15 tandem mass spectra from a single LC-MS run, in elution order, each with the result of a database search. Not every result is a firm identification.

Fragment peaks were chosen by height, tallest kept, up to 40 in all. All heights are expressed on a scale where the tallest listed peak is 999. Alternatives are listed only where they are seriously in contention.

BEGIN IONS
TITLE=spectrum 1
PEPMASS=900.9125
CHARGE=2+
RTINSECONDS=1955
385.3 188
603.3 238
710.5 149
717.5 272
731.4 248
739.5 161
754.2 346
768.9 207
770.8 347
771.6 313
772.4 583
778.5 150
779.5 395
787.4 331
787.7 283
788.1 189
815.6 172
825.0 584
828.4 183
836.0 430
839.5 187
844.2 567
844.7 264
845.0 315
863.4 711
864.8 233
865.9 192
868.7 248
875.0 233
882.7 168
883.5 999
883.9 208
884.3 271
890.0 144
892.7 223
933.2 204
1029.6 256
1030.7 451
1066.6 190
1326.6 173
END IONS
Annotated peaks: 603.3 [y5]; 731.4 [y6 +Q]; 1029.6 [y9 +PSN]; 772.4 [b9]; 828.4 [y7-NH3]; 892.7 [precursor-NH3^2+]
Rank 1: DGAGSQAGQPSNQSQQQL, toss-up

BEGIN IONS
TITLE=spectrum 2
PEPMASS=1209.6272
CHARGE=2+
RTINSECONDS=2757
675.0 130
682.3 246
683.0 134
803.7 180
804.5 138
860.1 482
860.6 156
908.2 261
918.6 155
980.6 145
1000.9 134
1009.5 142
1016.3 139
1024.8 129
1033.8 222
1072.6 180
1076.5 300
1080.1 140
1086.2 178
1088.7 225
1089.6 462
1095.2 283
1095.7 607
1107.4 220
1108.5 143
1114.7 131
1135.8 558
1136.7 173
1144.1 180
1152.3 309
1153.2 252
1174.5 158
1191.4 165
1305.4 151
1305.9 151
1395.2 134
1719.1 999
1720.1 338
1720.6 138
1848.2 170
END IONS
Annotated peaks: 803.7 [y7]; 918.6 [y8 +D]; 1719.1 [y16]; 860.1 [y16^2+]; 1848.2 [y17 +E]; 1024.8 [y19^2+ +TV]; 1174.5 [y22^2+ +AVE]; 1114.7 [b11]; 1720.1 [y16 isotope]
Rank 1: AAVETVEPTTDSSIVDKSVNSIR, very likely
Monoisotopic mass: 2417.2286 Da
Cleavages seen: 7 of 22

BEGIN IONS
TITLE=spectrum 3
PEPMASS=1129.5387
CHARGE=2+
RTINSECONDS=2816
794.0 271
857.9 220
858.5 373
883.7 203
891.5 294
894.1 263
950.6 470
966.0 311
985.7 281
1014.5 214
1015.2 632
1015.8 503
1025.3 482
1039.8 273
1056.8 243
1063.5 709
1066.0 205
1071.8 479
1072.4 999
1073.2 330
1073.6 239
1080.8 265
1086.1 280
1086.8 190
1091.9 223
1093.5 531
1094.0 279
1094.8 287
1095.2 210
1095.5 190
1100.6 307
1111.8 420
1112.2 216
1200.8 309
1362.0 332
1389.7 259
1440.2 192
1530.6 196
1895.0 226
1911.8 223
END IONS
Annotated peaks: no assignments
Rank 1: none found

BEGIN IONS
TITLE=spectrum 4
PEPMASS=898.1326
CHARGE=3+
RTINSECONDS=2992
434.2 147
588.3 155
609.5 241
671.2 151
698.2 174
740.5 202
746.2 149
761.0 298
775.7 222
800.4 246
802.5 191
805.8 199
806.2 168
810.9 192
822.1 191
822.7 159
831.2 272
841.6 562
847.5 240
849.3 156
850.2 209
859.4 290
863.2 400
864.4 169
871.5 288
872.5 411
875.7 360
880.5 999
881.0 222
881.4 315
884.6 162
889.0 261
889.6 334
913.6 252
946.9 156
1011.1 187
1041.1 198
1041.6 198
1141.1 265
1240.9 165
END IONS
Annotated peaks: 588.3 [y5]; 800.4 [y7 +PD]; 913.6 [y8 +L]; 775.7 [y14^2+]; 847.5 [y16^2+ +SG]; 822.1 [y24^3+]; 946.9 [b19^2+]; 849.3 [b25^3+]; 881.0 [b18-H2O^2+]
Rank 1: VEAIKAEVASSGASSFDELPDALKEK picked at isotope +1, toss-up

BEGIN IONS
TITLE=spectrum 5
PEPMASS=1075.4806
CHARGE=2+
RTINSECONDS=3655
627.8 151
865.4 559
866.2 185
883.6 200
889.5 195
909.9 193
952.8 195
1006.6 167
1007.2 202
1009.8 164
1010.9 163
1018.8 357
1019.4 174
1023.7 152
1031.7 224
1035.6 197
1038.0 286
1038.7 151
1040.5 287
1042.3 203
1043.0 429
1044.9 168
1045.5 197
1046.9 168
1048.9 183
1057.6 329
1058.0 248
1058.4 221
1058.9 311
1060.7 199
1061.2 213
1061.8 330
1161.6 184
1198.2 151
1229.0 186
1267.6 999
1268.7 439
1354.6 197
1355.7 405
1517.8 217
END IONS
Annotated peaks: 865.4 [y7]; 1023.7 [y9 +SA]; 1267.6 [y11 +PF]; 1354.6 [y12 +S]; 1517.8 [y13 +Y]; 883.6 [b7]; 1006.6 [y9-NH3]; 866.2 [y7 isotope]; 1268.7 [y11 isotope]
Rank 1: ELDFQYSPFSAQ[Deamidated]QSMQSR, long shot; else ELDFQYSPFSAQQ[Deamidated]SMQSR, long shot; else ELDFQYSPFSAQQSMQ[Deamidated]SR, long shot
Localization is not certain.

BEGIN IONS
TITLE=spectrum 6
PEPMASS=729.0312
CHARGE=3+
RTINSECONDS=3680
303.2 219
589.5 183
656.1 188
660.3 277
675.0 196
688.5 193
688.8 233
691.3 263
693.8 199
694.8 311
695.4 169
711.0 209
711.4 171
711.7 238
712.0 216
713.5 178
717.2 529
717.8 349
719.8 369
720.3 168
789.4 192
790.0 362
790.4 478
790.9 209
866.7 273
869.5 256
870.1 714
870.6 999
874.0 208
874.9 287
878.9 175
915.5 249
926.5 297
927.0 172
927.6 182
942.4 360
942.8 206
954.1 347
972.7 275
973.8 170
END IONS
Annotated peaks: 303.2 [y2 +QR]; 915.5 [y8]; 660.3 [y12^2+]; 717.8 [y13^2+ +D]; 790.0 [y15^2+ +GS]; 870.1 [y16^2+ +C[Carbamidomethyl]]; 926.5 [y17^2+ +L]; 675.0 [y19^3+ +GL]; 942.4 [b18^2+]
Rank 1: YGLLC[Carbamidomethyl]GSDGLPHLIVN[Deamidated]GDQR, likely

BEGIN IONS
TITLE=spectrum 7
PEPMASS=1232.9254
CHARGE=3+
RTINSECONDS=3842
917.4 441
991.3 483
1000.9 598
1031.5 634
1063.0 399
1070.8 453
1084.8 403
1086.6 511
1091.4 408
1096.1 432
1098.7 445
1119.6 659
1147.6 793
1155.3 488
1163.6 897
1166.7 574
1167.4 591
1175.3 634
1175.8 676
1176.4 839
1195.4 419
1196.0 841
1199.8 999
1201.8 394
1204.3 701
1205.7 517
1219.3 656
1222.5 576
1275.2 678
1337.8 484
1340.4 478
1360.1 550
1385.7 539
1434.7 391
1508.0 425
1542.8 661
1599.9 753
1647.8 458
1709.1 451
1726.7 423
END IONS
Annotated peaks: 917.4 [y16^2+]; 1275.2 [y23^2+]; 1385.7 [y25^2+ +GY]; 1147.6 [b10]; 1434.7 [b26^2+]
Rank 1: STFYNANEGYLDQDTGSFGAEIFIVKPAQQQEK picked at isotope +1, long shot; else STFYNANEGYLDQDTGSFGAEIFIVKPAQQ[Deamidated]QEK, long shot; else STFYNANEGYLDQDTGSFGAEIFIVKPAQQQ[Deamidated]EK, long shot; else STFYNANEGYLDQDTGSFGAEIFIVKPAQ[Deamidated]QQEK, long shot

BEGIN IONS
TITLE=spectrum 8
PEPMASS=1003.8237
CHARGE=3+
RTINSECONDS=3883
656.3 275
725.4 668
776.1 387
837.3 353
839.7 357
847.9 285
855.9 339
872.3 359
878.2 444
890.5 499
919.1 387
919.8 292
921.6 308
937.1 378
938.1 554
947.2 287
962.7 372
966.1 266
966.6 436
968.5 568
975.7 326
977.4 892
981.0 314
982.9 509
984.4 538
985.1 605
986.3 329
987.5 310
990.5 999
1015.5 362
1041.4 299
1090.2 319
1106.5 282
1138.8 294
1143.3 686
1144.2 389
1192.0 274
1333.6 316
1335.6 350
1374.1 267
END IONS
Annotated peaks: no assignments
Rank 1: unassigned

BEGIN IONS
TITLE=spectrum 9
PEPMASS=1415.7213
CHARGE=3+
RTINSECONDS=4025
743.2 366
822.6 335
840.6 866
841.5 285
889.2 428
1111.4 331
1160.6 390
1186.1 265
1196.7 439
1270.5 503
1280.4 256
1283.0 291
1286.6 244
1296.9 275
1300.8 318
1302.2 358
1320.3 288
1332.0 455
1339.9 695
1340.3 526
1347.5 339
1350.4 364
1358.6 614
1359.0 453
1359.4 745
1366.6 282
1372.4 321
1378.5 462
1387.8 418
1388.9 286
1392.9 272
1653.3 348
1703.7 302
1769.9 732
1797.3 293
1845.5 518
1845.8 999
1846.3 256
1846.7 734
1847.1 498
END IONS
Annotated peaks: 743.2 [y7]; 840.6 [y8 +P]; 1300.8 [y25^2+]; 1797.3 [y34^2+]; 1845.8 [y35^2+ +P]; 1340.3 [y38^3+ +SLQ]; 1387.8 [b13]; 1186.1 [b22-H2O^2+]; 841.5 [y8 isotope]; 1388.9 [b13 isotope]
Rank 1: LLSLQPTSADVVYKEVNDSELSSPSSDNLEDAPPSISLVK picked at isotope +1, long shot; else LLSLQPTSADVVYKEVNDSELSSPSSDN[Deamidated]LEDAPPSISLVK, long shot
Deamidation and a 13C precursor both add about 1 Da.

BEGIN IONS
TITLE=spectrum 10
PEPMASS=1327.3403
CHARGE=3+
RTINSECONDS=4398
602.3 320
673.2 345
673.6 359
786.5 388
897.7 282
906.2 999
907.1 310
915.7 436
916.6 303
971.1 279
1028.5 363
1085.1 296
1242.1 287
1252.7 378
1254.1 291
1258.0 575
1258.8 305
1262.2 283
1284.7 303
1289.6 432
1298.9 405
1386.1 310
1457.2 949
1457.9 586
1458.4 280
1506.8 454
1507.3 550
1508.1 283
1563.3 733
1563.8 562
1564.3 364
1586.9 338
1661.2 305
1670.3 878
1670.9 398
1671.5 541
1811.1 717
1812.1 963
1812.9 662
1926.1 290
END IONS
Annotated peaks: 602.3 [y5]; 673.6 [y6 +A]; 786.5 [y7 +I]; 915.7 [y8 +E]; 1028.5 [y9 +L]; 1457.9 [y13]; 1586.9 [y14 +E]; 1812.1 [y16 +PQ]; 1457.2 [y26^2+]; 1506.8 [y27^2+ +V]; 1563.3 [y28^2+ +L]; 1670.3 [y30^2+ +TI]; 971.1 [b18^2+]; 1085.1 [b20^2+ +ID]; 1262.2 [b23^2+ +PQE]; 1254.1 [b23-NH3^2+]; 897.7 [y8-H2O or y16-H2O^2+]; 916.6 [y8 isotope]; 1812.9 [y16 isotope]
Rank 1: IGNNEITILVNDAEKNSDIDPQEAQQ[Deamidated]TLEIAEANLR, toss-up; else IGNNEITILVNDAEKNSDIDPQEAQ[Deamidated]QTLEIAEANLR, long shot
Localization is not certain.

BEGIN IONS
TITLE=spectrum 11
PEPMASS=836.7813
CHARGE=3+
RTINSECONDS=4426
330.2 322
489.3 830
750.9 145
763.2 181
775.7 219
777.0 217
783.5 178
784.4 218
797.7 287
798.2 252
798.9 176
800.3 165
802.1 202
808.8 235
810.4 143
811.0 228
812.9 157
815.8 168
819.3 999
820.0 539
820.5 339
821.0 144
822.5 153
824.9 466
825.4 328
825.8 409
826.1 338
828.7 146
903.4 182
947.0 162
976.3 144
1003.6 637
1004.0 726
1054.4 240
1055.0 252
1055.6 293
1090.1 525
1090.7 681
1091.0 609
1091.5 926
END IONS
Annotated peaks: no assignments
Rank 1: unknown

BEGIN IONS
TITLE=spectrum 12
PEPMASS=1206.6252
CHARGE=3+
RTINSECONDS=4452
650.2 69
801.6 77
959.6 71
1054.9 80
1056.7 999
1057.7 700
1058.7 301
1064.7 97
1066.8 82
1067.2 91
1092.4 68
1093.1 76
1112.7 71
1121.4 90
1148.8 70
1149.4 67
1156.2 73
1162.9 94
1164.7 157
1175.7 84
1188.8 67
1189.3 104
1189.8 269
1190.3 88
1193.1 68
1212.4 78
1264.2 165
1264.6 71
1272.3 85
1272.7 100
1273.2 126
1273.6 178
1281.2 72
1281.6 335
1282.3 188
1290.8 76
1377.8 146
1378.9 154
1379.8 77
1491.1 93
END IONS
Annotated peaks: 650.2 [y6]; 959.6 [y9 +PIV]; 1056.7 [y10 +P]; 1290.8 [y12 +SF]; 1377.8 [y13 +S]; 801.6 [b7]; 1281.6 [b23^2+]; 1273.6 [y12-NH3]; 1272.3 [b23-H2O^2+]; 1057.7 [y10 isotope]
Rank 1: ALQLPDYPDQKDVDSVLQTLSSFPPIVFAGEAR picked at isotope +1, likely; else ALQLPDYPDQ[Deamidated]KDVDSVLQTLSSFPPIVFAGEAR, long shot; else ALQLPDYPDQKDVDSVLQ[Deamidated]TLSSFPPIVFAGEAR, long shot

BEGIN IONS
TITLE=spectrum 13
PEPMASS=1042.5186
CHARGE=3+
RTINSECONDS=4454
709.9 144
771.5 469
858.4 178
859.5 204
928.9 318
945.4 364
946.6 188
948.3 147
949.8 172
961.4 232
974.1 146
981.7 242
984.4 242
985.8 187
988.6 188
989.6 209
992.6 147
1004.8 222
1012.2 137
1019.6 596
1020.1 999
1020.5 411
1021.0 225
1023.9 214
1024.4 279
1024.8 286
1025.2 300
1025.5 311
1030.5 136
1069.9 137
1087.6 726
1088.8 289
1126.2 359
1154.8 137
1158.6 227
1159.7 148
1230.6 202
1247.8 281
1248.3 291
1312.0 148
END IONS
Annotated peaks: 771.5 [y7]; 858.4 [y8 +S]; 945.4 [y9 +S]; 984.4 [y18^2+]; 1019.6 [y19^2+ +A]; 988.6 [b9]; 1087.6 [b10 +V]; 1158.6 [b11 +A]; 1025.2 [b19-H2O^2+]; 946.6 [y9 isotope]; 1088.8 [b10 isotope]; 1159.7 [b11 isotope]
Rank 1: GDVLLDDFLVAENSTFQSDISSPLLASDR picked at isotope +1, toss-up

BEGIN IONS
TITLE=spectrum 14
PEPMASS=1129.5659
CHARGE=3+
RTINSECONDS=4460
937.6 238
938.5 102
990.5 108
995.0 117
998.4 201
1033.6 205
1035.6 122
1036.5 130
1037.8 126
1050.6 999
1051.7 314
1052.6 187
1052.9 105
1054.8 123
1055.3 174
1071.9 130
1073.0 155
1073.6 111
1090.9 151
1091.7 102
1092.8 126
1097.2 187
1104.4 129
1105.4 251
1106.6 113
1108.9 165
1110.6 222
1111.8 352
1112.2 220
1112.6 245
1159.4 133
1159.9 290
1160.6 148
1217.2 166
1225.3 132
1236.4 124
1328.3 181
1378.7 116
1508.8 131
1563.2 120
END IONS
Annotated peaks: no assignments
Rank 1: not identified

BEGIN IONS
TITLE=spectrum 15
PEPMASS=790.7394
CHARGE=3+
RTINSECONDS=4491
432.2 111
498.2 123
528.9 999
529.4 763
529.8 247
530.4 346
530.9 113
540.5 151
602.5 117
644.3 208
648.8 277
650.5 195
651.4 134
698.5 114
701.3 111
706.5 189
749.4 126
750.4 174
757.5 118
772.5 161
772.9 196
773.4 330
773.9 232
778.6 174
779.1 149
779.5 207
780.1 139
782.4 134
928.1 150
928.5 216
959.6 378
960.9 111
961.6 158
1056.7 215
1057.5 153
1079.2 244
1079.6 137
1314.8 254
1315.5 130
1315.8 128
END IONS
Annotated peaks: 432.2 [y4]; 650.5 [y6 +FA]; 749.4 [y7 +V]; 959.6 [y9 +PI]; 1056.7 [y10 +P]; 528.9 [y10^2+]; 602.5 [y11^2+ +F]; 779.5 [b7]; 1314.8 [b12]; 706.5 [b13^2+ +P]
Rank 1: DVDSVLQTLSSFPPIVFAGEAR and a sodium ion in place of a proton (+21.982 Da), position not fixed by the fragments, toss-up

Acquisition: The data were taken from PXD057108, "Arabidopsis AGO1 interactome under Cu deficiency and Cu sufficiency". Material from Arabidopsis thaliana was analysed. The sample: strain: Col-0; material: seedlings; time: 12 days growth; extract: Strep-Tactin affinity purification of TST-AGO1 complexes. Enzyme: trypsin. Instrument and fragmentation method: Orbitrap Fusion, CID. Fragment tolerance: 0.5 m/z.